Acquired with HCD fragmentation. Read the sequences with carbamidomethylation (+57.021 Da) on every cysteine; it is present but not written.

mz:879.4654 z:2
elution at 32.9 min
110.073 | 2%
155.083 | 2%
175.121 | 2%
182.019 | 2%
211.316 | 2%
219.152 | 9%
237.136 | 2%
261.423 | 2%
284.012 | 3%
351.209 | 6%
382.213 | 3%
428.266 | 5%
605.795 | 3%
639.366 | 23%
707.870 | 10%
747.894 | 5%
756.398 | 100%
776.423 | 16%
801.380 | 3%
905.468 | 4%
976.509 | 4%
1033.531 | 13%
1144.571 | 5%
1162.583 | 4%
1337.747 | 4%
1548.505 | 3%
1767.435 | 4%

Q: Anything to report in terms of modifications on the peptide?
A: Nope.

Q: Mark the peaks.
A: y1 +R 175.12; y4 +PGV 428.27; y6 +PN 639.37; y7 +H 776.42; y8 +E 905.47; y9 +A 976.51; y10 +G 1033.53; y14^2 707.87; y15^2 +P 756.40; y11-NH3 1144.57; a2 219.15; internal PG 155.08; internal PPGV 351.21; internal PGVQ 382.21; Imm-H 110.07

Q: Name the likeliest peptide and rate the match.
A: VFPPGVQGAEHPNPGVR (confidence 99%)

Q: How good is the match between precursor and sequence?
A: The deviation from the calculated m/z of 879.4577 is +8.7 ppm.